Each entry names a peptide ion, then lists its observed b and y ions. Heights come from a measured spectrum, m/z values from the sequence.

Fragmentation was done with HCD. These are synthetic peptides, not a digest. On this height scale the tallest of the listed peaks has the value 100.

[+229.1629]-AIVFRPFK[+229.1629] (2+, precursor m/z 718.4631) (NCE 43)
<peaks>
620.397=100.0 = y_3
301.207=80.0 = b_1
414.291=72.0 = b_2
513.360=61.0 = b_3
376.276=48.0 = y_1
660.428=25.0 = b_4
816.529=15.0 = b_5
1135.719=15.0 = y_7
923.566=12.0 = y_5
</peaks>

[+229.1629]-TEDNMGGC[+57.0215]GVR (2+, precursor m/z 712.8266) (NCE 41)
<peaks>
175.119=100.0 = y_1
850.366=80.0 = y_8
575.287=54.0 = b_3
689.330=53.0 = b_4
331.218=31.0 = b_1
934.414=27.0 = b_7
820.371=22.0 = b_5
1094.444=22.0 = b_8
965.393=19.0 = y_9
605.282=17.0 = y_6
877.392=15.0 = b_6
1151.466=13.0 = b_9
460.260=12.0 = b_2
736.323=11.0 = y_7
491.239=7.0 = y_4
</peaks>

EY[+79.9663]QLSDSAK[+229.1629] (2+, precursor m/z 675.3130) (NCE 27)
<peaks>
736.404=100.0 = y_5
376.276=58.0 = y_1
649.372=50.0 = y_4
534.345=45.0 = y_3
849.488=36.0 = y_6
501.138=35.0 = b_3
447.313=26.0 = y_2
614.222=19.0 = b_4
373.080=14.0 = b_2
977.547=10.0 = y_7
489.277=6.0 = y_7(2+)
701.254=4.0 = b_5
816.281=4.0 = b_6
</peaks>

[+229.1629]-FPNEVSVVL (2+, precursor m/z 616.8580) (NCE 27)
<peaks>
1002.546=100.0 = b_7
231.170=63.0 = y_2
903.477=56.5 = b_6
717.377=50.0 = b_4
816.445=28.3 = b_5
588.334=10.9 = b_3
377.239=6.5 = b_1
132.102=4.3 = y_1
1101.614=4.3 = b_8
</peaks>

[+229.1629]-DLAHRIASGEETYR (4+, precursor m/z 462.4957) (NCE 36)
<peaks>
175.119=100.0 = y_1
439.230=77.0 = y_3
575.830=77.0 = b_9(2+)
338.182=63.0 = y_2
640.351=49.0 = b_10(2+)
568.273=46.0 = y_4
411.743=41.0 = b_5(2+)
345.197=33.0 = b_1
458.281=27.0 = b_2
547.319=26.0 = b_8(2+)
529.318=25.0 = b_3
503.803=20.0 = b_7(2+)
468.285=19.0 = b_6(2+)
274.831=16.0 = b_5(3+)
312.526=12.0 = b_6(3+)
704.873=10.0 = b_11(2+)
336.205=9.0 = b_7(3+)
384.223=8.0 = b_9(3+)
659.829=8.0 = y_11(2+)
220.119=6.0 = y_3(2+)
666.377=5.0 = b_4
754.337=5.0 = y_6
</peaks>

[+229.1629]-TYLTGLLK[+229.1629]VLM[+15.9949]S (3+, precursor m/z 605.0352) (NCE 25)
<peaks>
674.934=100.0 = b_8(2+)
724.468=93.0 = b_9(2+)
781.010=70.0 = b_10(2+)
253.085=39.0 = y_2
765.434=27.0 = b_5
366.169=26.0 = y_3
878.518=26.0 = b_6
822.496=13.0 = y_5
465.238=11.0 = y_4
935.580=8.0 = y_6
708.413=6.0 = b_4
</peaks>

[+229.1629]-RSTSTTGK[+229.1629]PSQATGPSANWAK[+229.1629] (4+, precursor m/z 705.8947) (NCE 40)
<peaks>
447.313=100.0 = y_2
376.276=58.0 = y_1
633.392=36.0 = y_3
639.383=31.0 = b_8(2+)
795.454=28.0 = b_11(2+)
910.007=28.0 = b_14(2+)
747.435=24.0 = y_4
830.973=21.0 = b_12(2+)
530.639=19.0 = b_11(3+)
607.007=16.0 = b_14(3+)
881.497=15.0 = b_13(2+)
554.318=14.0 = b_12(3+)
1094.590=13.0 = b_18(2+)
818.472=11.0 = y_5
731.425=10.0 = b_10(2+)
1002.557=10.0 = y_7
588.000=8.0 = b_13(3+)
668.369=8.0 = b_16(3+)
905.504=8.0 = y_6
1002.050=6.0 = b_16(2+)
386.271=5.0 = b_1
426.591=4.0 = b_8(3+)
487.952=4.0 = b_10(3+)
1277.758=4.0 = b_8
653.367=3.0 = y_15(3+)
730.062=3.0 = b_18(3+)
920.500=3.0 = b_7
1037.568=3.0 = b_17(2+)
1059.578=3.0 = y_8
317.200=2.0 = y_3(2+)
687.909=2.0 = b_9(2+)
863.478=2.0 = b_6
958.534=2.0 = b_15(2+)
979.547=2.0 = y_15(2+)
1080.594=2.0 = y_17(2+)
432.243=1.0 = b_6(2+)
458.942=1.0 = b_9(3+)
501.782=1.0 = y_7(2+)
574.351=1.0 = b_3
661.383=1.0 = b_4
692.048=1.0 = b_17(3+)
783.425=1.0 = y_19(3+)
1160.626=1.0 = y_9
</peaks>

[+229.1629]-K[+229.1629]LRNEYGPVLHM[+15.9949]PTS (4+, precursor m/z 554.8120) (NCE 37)
<peaks>
758.456=100.0 = b_9(2+)
505.973=64.0 = b_9(3+)
814.998=52.0 = b_10(2+)
472.950=47.0 = b_8(3+)
660.395=41.0 = b_7(2+)
543.668=40.0 = b_10(3+)
304.150=37.0 = y_3
440.599=24.0 = b_7(3+)
708.922=15.0 = b_8(2+)
207.098=13.0 = y_2
367.238=8.0 = b_5(3+)
550.353=8.0 = b_5(2+)
106.050=6.0 = y_1
589.354=5.0 = b_11(3+)
294.218=4.0 = b_1(2+)
631.885=4.0 = b_6(2+)
451.186=3.0 = y_4
324.224=2.0 = b_4(3+)
421.592=2.0 = b_6(3+)
485.832=2.0 = b_4(2+)
286.209=1.0 = b_3(3+)
350.760=1.0 = b_2(2+)
428.810=1.0 = b_3(2+)
587.428=1.0 = b_1
</peaks>

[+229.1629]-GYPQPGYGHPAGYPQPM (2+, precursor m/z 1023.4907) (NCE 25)
<peaks>
900.439=100.0 = b_15(2+)
787.883=70.0 = b_13(2+)
472.222=50.0 = y_4
860.397=45.0 = y_8
247.111=36.0 = y_2
1186.584=33.0 = b_9
450.255=22.0 = b_2
675.366=20.0 = b_4
593.796=12.0 = b_9(2+)
677.841=12.0 = b_11(2+)
706.351=11.0 = b_12(2+)
1574.759=11.0 = b_13
992.504=10.0 = b_7
836.409=8.0 = b_14(2+)
1049.525=7.0 = b_8
635.286=6.0 = y_5
1054.477=4.0 = y_10
1354.674=4.0 = b_11
1371.615=4.0 = y_13
287.192=3.0 = b_1
642.322=3.0 = b_10(2+)
692.307=3.0 = y_6
</peaks>

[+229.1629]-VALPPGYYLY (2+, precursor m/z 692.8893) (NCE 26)
<peaks>
927.550=100.0 = b_7
1090.613=60.0 = b_8
513.360=40.0 = b_3
764.487=39.0 = b_6
1056.540=15.0 = y_9
295.165=13.0 = y_2
872.419=13.0 = y_7
182.081=6.0 = y_1
610.413=5.0 = b_4
400.276=3.0 = b_2
</peaks>

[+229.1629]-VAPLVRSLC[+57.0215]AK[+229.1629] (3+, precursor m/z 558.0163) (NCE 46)
<peaks>
400.276=100.0 = b_2
329.239=66.0 = b_1
610.413=62.0 = b_4
607.344=44.0 = y_3
376.276=37.0 = y_1
447.313=34.0 = y_2
807.460=25.0 = y_5
709.481=15.0 = b_5
720.428=15.0 = y_4
636.887=14.0 = y_9(2+)
672.405=13.0 = y_10(2+)
497.328=12.0 = b_3
433.295=7.0 = b_6(2+)
1343.803=6.0 = y_10
613.368=3.0 = b_9(2+)
1272.766=3.0 = y_9
304.175=2.0 = y_3(2+)
476.811=2.0 = b_7(2+)
482.284=2.0 = y_6(2+)
531.818=2.0 = y_7(2+)
533.353=1.0 = b_8(2+)
963.561=1.0 = y_6
</peaks>

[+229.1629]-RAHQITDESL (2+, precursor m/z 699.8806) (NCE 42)
<peaks>
526.296=100.0 = b_7(2+)
418.259=19.0 = b_5(2+)
594.367=18.0 = b_3
386.271=16.0 = b_1
590.817=15.0 = b_8(2+)
722.426=15.0 = b_4
219.134=12.0 = y_2
132.102=11.0 = y_1
468.782=9.0 = b_6(2+)
110.071=8.0 = immonium H
1051.585=7.0 = b_7
634.333=5.0 = b_9(2+)
457.308=4.0 = b_2
</peaks>

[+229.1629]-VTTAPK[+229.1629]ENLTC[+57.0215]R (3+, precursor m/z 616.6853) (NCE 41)
<peaks>
175.119=100.0 = y_1
602.371=95.0 = b_4
329.239=91.0 = b_1
650.387=91.0 = b_8(2+)
531.334=70.0 = b_3
760.409=66.0 = y_11(2+)
623.842=64.0 = y_8(2+)
663.324=56.0 = y_5
1246.677=50.0 = y_8
430.286=48.0 = b_2
593.366=38.0 = b_7(2+)
659.361=33.0 = y_9(2+)
528.845=28.0 = b_6(2+)
837.468=28.0 = b_11(2+)
709.885=23.0 = y_10(2+)
706.929=22.0 = b_9(2+)
792.367=22.0 = y_6
549.281=19.0 = y_4
335.150=18.0 = y_2
436.197=18.0 = y_3
1317.715=14.0 = y_9
757.453=13.0 = b_10(2+)
1519.810=12.0 = y_11
699.424=8.0 = b_5
1149.625=6.0 = y_7
1418.762=6.0 = y_10
</peaks>

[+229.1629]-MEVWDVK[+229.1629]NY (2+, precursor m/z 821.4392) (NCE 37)
<peaks>
890.428=100.0 = b_5
490.253=69.0 = b_2
752.450=48.0 = y_4
589.322=34.0 = b_3
1053.557=28.0 = y_6
653.382=27.0 = y_3
989.496=26.0 = b_6
361.211=24.0 = b_1
673.881=23.0 = b_7(2+)
867.477=23.0 = y_5
730.902=17.0 = b_8(2+)
775.401=16.0 = b_4
1152.625=16.0 = y_7
1281.668=13.0 = y_8
182.081=2.0 = y_1
</peaks>